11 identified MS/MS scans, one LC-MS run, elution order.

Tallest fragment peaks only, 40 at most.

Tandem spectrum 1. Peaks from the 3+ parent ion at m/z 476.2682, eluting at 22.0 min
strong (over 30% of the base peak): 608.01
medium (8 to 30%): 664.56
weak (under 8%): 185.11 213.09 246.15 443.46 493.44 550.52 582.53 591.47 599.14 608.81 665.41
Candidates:
1) VLDNGTVQKPEVK (0.90)
Precursor error: +0.0 ppm
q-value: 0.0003
Assigned peaks: 608.01: y11^2+, 664.56: y12^2+, 185.11: a2, 550.52: y10^2+, 213.09: b2, 591.47: b11^2+, 246.15: y2

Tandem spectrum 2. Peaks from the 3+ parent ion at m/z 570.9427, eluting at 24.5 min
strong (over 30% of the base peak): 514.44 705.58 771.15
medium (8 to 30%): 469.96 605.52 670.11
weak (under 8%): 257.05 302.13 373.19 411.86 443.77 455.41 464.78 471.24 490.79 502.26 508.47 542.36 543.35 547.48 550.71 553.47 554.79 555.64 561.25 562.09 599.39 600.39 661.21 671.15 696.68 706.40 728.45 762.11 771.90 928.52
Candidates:
1) AVMAETQASSLKDM(ox)GR (0.99)
Precursor error: -0.8 ppm
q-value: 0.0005
Assigned peaks: 771.15: y14^2+, 514.44: y14^3+, 705.58: y13^2+, 670.11: y12^2+, 605.52: y11^2+, 547.48: y15^3+, 373.19: b4

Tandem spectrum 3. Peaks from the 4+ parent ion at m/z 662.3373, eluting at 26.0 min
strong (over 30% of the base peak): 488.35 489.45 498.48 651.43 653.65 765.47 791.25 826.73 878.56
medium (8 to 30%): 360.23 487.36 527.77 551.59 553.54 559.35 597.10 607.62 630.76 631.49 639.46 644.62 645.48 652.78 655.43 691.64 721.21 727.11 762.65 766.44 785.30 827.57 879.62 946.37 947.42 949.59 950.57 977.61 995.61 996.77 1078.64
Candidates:
1) EKAAEKPAEEGAVAAAGAPAATPAPDQK (0.90)
Precursor error: -3.6 ppm
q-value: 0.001
Assigned peaks: 826.73: b18^2+, 791.25: b17^2+, 498.48: y10^2+, 527.77: b17^3+, 762.65: b16^2+, 551.59: b18^3+, 996.77: b22^2+, 655.43: y6, 995.61: y10 or y22^2+, 946.37: b21^2+, 691.64: b14^2+, 727.11: b15^2+, 607.62: b20^3+, 487.36: y4

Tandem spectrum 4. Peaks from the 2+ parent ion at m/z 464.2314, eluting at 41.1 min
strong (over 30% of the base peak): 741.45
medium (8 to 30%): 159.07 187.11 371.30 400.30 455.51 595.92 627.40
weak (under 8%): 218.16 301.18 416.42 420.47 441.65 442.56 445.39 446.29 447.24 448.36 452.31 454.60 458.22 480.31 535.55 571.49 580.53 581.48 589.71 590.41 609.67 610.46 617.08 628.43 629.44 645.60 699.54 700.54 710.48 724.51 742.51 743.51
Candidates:
1) SVNFFDAK (0.99)
Precursor error: -1.7 ppm
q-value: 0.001
Assigned peaks: 741.45: y6, 159.07: a2, 187.11: b2, 455.51: p-H2O^2+, 627.40: y5, 371.30: y6^2+, 480.31: y4, 742.51: y6 M+1, 448.36: b4, 710.48: b6, 218.16: y2, 301.18: b3

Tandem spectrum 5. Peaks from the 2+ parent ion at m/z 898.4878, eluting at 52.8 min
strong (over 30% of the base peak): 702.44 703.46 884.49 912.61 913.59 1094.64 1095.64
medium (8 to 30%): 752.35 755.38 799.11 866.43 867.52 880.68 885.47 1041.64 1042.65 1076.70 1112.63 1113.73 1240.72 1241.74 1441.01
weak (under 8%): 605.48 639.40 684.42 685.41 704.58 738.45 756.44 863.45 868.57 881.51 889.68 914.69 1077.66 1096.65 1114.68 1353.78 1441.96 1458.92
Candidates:
1) AQGVSLQAEPLPPGLYR (0.99)
Precursor error: -1.0 ppm
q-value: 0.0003
Assigned peaks: 702.44: y6, 912.61: y8, 1094.64: b11, 703.46: y6 M+1, 884.49: b9, 913.59: y8 M+1, 1095.64: b11 M+1, 1041.64: y9, 1112.63: y10, 1042.65: y9 M+1, 1240.72: y11, 1113.73: y10 M+1, 755.38: b8, 885.47: b9 M+1, 1441.01: y13 or b15-H2O, 1241.74: y11 M+1, 867.52: b9-NH3, 799.11: y15^2+, 1076.70: b11-H2O, 866.43: b9-H2O, 605.48: y5, 889.68: p-H2O^2+, 1353.78: y12, 1458.92: b15, 868.57: b9-NH3 M+1, 738.45: b8-NH3, 756.44: b8 M+1

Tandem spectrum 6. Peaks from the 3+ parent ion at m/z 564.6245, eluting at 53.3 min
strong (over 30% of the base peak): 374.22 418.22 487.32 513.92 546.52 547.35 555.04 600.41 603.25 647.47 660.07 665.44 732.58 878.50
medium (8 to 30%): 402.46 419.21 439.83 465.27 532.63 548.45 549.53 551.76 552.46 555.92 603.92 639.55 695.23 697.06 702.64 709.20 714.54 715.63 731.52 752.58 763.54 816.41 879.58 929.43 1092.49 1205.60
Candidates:
1) TDDVLQQEYILAQR (0.90)
Precursor error: -0.6 ppm
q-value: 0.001
Assigned peaks: 660.07: b11^2+, 487.32: y4, 374.22: y3, 546.52: b9^2+, 603.25: b10^2+, 600.41: y5, 1092.49: b9, 695.23: b12^2+, 1205.60: b10, 929.43: b8, 465.27: b8^2+, 763.54: y6

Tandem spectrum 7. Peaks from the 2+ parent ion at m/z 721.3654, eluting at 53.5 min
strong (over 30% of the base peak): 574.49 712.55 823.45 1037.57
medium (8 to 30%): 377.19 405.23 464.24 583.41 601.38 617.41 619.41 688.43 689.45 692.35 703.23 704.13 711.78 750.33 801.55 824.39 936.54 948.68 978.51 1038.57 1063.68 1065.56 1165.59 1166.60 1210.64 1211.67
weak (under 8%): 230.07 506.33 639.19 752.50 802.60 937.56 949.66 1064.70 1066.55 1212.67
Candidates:
1) YLQTLMDISTEK (0.99)
Precursor error: -0.5 ppm
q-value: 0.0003
Assigned peaks: 823.45: y7, 712.55: p-H2O^2+, 1037.57: y9, 574.49: y10-H2O^2+, 824.39: y7 M+1, 692.35: y6, 583.41: y10^2+, 619.41: b5, 936.54: y8, 1165.59: y10, 464.24: y4, 601.38: b5-H2O, 978.51: b8, 1038.57: y9 M+1, 1065.56: b9, 750.33: b6, 405.23: b3, 377.19: y3, 937.56: y8 M+1, 506.33: b4, 1066.55: b9 M+1

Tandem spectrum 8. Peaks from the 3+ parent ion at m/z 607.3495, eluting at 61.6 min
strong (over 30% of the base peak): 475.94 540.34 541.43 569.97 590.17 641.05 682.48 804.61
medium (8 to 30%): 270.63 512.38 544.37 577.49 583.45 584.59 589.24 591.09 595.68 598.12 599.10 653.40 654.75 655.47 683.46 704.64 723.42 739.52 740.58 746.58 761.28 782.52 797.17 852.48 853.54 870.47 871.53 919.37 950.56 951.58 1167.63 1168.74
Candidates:
1) LVSLVAVGMPAEIPAPQK (0.99)
Precursor error: -0.6 ppm
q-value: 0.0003
Assigned peaks: 475.94: y9^2+, 540.34: y5, 569.97: y11^2+, 804.61: y16^2+, 641.05: b13^2+, 682.48: b7, 654.75: y13^2+, 950.56: y9, 870.47: b9, 1167.63: b12, 584.59: b12^2+, 739.52: b8, 583.45: b6, 1168.74: b12 M+1, 683.46: b7 M+1, 951.58: y9 M+1, 704.64: y14^2+, 853.54: y8, 871.53: b9 M+1, 653.40: y6, 782.52: y7, 512.38: b5, 270.63: y5^2+, 761.28: y15^2+, 740.58: b8 M+1

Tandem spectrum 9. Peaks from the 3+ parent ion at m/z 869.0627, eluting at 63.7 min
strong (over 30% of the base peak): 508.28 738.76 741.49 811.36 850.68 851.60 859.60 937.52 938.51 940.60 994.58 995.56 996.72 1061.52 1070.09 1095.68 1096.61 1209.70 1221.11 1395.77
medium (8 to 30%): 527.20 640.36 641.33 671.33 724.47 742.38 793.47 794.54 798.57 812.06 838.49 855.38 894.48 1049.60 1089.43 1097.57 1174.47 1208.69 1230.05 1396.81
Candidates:
1) ENLANALEGENFEINEM(ox)YPTYK (0.90)
Precursor error: -1.0 ppm
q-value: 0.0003
Assigned peaks: 940.60: y15^2+, 1061.52: y8, 508.28: y4, 1221.11: b21-H2O^2+, 838.49: y13-H2O^2+ or b8-NH3, 1049.60: b18^2+, 855.38: b8, 1089.43: y18^2+ or b19-H2O^2+, 1174.47: y9, 894.48: b16^2+ or b9-H2O, 671.33: y5

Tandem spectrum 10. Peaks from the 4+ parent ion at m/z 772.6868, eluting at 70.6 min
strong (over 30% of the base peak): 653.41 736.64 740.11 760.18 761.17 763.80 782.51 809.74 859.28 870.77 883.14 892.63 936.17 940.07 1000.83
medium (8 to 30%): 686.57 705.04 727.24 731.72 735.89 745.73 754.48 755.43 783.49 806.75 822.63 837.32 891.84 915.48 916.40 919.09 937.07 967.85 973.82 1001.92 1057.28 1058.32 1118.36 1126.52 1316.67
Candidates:
1) VATPALAAAAGSNYLVVGRPILEAPDPLAAAK (0.90)
Precursor error: +1.7 ppm
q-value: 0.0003
Assigned peaks: 859.28: y17^2+, 760.18: y15^2+, 809.74: y16^2+, 782.51: y8, 653.41: y13^2+, 731.72: y14^2+, 891.84: b19^2+, 735.89: b16^2+, 783.49: y8 M+1, 1118.36: b23^2+, 915.48: y18^2+, 837.32: b10, 1126.52: y22^2+

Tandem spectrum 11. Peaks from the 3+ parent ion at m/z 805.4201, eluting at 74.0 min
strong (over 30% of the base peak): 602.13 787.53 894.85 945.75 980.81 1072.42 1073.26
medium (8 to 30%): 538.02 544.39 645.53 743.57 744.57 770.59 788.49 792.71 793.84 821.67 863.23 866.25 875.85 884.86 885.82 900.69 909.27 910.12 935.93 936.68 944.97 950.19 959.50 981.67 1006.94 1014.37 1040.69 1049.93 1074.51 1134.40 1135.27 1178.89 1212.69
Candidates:
1) EIAALVGGELSGDPETMVTGVAGLK (0.90)
Precursor error: -1.1 ppm
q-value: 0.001
Assigned peaks: 602.13: y12^2+, 885.82: b18^2+, 935.93: b19^2+, 1212.69: b13, 1049.93: b22^2+, 645.53: y7, 770.59: b16^2+, 1014.37: b21^2+, 544.39: y6, 1040.69: b11 or b22-H2O^2+

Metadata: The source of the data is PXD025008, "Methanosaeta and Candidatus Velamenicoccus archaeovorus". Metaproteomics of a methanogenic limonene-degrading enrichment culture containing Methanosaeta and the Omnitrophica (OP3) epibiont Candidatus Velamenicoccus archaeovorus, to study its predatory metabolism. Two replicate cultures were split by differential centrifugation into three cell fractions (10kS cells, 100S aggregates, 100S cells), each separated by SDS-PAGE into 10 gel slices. Recorded for this sample: run type: fraction series; organism: Methanosaeta and Candidatus Velamenicoccus archaeovorus (enrichment culture); material: cells; medium: methanogenic medium with limonene as carbon source; fraction: gel slice 10. enzyme=trypsin. How were the spectra acquired? On LTQ Orbitrap Velos, using CID. Fragment tolerance: 0.5 m/z.